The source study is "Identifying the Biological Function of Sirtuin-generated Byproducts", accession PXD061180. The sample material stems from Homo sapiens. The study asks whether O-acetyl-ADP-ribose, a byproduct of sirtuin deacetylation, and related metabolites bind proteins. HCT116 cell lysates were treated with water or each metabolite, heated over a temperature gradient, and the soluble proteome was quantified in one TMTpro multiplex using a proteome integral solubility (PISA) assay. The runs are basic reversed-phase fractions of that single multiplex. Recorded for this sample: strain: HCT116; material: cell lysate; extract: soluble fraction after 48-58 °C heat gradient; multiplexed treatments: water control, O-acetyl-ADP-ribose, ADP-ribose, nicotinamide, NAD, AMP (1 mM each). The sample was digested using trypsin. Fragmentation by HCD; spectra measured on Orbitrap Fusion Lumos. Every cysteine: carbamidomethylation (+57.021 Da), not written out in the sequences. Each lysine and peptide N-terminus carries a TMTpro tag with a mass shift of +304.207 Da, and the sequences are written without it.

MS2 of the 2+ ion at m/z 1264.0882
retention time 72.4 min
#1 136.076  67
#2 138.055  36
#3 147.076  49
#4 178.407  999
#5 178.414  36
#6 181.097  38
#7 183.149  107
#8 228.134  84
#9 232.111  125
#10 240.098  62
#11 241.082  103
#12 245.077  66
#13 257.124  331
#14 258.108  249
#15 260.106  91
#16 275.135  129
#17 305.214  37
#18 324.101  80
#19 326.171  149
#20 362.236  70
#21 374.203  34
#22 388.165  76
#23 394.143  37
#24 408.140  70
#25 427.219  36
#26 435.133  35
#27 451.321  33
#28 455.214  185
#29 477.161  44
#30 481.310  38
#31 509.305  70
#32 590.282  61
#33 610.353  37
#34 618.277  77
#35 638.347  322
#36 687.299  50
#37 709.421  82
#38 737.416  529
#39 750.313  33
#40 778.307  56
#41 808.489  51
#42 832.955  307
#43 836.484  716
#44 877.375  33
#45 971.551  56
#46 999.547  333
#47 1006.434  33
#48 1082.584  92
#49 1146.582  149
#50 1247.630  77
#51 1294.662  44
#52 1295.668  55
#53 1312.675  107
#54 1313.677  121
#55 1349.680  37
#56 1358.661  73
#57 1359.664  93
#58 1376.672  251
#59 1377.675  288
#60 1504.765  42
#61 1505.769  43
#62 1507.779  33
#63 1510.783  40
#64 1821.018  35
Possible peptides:
1. GFEVVYM(+15.99)TEPIDEYCVQQ	99%
Calculated mass: 2526.1619 Da | Precursor mass error: -0.0 ppm | Explained intensity: 70% | Bond coverage: 12 of 17 | Precursor neutral mass: 2526.162 Da
Fragment annotation:
ion	m/z
y1	147.076
y2	275.135
y3	374.203
b1	362.236
b2	509.305
b3	638.347
b4	737.416
b5	836.484
b6	999.547
b7	1146.582
b8	1247.630
b9	1376.672
y2-H2O	257.124
y2-NH3	258.108
b7-CH4SO	1082.584
b9-CH4SO	1312.675
b9-H2O	1358.661
a2	481.310
a3	610.353
a4	709.421
a5	808.489
a6	971.551
internal-VQ	228.134
internal-CV-CO	232.111
internal-DE	245.077
internal-CV	260.106
internal-YC	324.101
internal-PID	326.171
internal-CVQ	388.165
internal-DEY	408.140
internal-EPID	455.214
internal-PIDEY	618.277
internal-PIDEYC	778.307
imm(Y)	136.076
tag ion	305.214
b9-CH4SO isotope	1313.677
b9-H2O isotope	1359.664
b9 isotope	1377.675